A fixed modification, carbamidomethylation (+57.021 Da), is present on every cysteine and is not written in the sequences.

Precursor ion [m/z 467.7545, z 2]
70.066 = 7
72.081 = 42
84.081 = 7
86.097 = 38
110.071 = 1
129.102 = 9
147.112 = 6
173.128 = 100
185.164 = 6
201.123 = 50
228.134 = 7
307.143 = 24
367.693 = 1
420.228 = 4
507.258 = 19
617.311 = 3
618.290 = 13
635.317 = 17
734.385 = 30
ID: SLVQSICK
Probability: 99%
Modified residues: only the fixed ones
Molecular formula: C39H71N11O13S
Backbone bonds with an ion: 6 of 7
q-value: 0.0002
Peak assignments: 147.112: y1 | 307.143: y2 | 420.228: y3 | 507.258: y4 | 635.317: y5 | 734.385: y6 | 367.693: y6++ | 201.123: b2 | 129.102: y1-H2O | 617.311: y5-H2O | 618.290: y5-NH3 | 173.128: a2 | 228.134: int(VQ) | 72.081: imm V | 84.081: imm K-NH3 | 86.097: imm L/I

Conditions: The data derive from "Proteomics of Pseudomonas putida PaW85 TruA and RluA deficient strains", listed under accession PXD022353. Taxonomy: Pseudomonas putida KT2440. Recorded for this sample: strain: PaW85 (KT2440 isogenic); material: whole cells; genotype: wild type; medium: M9 glucose + casamino acids; time: mid-log phase. Cleaved with trypsin. The mass spectrometer was LTQ Orbitrap XL.